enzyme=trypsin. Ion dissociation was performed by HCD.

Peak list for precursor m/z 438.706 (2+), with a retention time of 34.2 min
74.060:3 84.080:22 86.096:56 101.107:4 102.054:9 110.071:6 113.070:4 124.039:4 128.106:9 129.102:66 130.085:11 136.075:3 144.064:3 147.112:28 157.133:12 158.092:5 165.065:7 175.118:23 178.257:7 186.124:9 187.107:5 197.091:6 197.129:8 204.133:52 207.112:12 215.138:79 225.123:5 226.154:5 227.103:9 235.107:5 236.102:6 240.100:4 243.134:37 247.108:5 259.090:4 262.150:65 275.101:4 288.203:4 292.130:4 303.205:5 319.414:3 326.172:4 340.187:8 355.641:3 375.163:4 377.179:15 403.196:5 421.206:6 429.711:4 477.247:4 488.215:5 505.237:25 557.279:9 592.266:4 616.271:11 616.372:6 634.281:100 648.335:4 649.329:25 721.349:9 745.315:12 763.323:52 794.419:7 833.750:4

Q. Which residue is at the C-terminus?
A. Arginine [R].

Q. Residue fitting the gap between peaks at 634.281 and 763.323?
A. That is a gap of 129.042, so it matches glutamate (E) (residue mass 129.043).

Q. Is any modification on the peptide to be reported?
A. Modifications to report: none.

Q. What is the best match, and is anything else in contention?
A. LEEQDSR
Assignment confidence: high

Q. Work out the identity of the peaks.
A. 86.096 is imm. L/I | 102.054 is imm. E | 158.092 is y1-NH3 | 175.118 is y1 | 215.138 is a2 | 225.123 is b2-H2O | 243.134 is b2 | 259.090 is int(EE) | 262.150 is y2 | 377.179 is y3 | 488.215 is y4-NH3 | 505.237 is y4 | 616.271 is y5-H2O | 634.281 is y5 | 745.315 is y6-H2O | 763.323 is y6